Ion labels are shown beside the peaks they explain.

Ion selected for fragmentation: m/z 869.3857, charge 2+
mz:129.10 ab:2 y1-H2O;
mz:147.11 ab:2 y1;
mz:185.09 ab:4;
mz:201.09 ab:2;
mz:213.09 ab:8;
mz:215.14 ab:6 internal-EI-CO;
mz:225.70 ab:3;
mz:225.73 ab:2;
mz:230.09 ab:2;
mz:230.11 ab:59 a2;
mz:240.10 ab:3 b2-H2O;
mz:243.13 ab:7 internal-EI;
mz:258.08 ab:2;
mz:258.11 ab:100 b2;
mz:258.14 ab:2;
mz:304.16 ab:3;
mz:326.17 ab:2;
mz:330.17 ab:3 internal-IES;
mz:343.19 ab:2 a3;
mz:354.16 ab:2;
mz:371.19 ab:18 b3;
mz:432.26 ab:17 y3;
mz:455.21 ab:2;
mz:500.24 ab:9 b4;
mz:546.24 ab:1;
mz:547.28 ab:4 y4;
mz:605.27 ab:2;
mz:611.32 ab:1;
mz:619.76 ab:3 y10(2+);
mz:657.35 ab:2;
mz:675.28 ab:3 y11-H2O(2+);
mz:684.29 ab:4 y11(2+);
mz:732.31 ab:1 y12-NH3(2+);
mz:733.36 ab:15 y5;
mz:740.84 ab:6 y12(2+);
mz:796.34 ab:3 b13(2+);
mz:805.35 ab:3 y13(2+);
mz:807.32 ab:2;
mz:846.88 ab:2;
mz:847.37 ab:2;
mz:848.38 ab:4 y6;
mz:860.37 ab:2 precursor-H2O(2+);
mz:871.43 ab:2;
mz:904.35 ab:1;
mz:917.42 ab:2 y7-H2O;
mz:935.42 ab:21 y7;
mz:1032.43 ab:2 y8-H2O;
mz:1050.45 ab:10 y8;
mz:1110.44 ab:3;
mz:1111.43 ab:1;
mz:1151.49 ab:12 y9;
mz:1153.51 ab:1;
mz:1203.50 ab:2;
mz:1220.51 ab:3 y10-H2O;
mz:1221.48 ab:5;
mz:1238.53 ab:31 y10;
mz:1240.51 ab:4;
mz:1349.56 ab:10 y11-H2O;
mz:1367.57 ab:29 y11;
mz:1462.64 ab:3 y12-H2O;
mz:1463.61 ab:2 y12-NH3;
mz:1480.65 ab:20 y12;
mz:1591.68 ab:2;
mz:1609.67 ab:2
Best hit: (+57.02)-AEIESTDSDWDREK [0.75]
Observed mass: 1736.757 Da

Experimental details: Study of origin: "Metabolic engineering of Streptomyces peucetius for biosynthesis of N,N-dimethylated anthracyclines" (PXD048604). Source species: Streptomyces peucetius subsp. caesius. The industrial Streptomyces peucetius strain G001 was engineered with aclarubicin and rhodomycin pathway genes and a dnrS deletion to produce N,N-dimethylated anthracyclines. Label-free quantitative proteomics of the engineered strain MAG304, grown in E1 medium and harvested after 2, 3 or 4 days, was used to check whether the P450 DoxA is abundant enough. Digested with trypsin. Acquisition: HCD on Q Exactive HF.